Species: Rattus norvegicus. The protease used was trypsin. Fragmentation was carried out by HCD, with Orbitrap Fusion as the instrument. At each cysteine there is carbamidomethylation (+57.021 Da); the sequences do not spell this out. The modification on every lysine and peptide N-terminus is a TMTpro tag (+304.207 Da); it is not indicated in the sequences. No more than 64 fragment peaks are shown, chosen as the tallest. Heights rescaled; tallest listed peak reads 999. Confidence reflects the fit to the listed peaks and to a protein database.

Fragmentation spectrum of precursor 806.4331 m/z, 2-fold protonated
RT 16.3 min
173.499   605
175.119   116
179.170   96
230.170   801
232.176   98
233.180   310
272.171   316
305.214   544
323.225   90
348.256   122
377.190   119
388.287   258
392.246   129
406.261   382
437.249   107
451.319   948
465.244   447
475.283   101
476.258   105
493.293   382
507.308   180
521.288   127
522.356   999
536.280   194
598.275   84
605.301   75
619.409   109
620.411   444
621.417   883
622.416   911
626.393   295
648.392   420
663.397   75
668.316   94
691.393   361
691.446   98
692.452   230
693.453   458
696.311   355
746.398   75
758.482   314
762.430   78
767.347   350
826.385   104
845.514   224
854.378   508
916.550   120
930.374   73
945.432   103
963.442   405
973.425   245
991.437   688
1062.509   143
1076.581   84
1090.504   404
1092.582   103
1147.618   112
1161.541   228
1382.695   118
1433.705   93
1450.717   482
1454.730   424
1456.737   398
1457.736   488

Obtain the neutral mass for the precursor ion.
The expression (m/z − 1.00728) × 2 evaluates to 1610.852 Da.

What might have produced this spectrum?
CACASHVAK, probability 99%

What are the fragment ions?
| m/z | ion |
|---|---|
| 522.356 | y2 |
| 451.319 | y1 |
| 991.437 | b6 |
| 305.214 | tag ion |
| 854.378 | b5 |
| 465.244 | b1 |
| 963.442 | a6 |
| 1090.504 | b7 |
| 696.311 | b3 |
| 767.347 | b4 |
| 758.482 | y4 |
| 973.425 | b6-H2O |
| 1161.541 | b8 |
| 845.514 | y5 |
| 536.280 | b2 |
| 1062.509 | a7 |
| 916.550 | y6 |
| 1147.618 | y8 |
| 437.249 | a1 |
| 826.385 | a5 |
| 668.316 | a3 |
| 1076.581 | y7 |

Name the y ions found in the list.
y1, y2, y4, y5, y6, y7 and y8.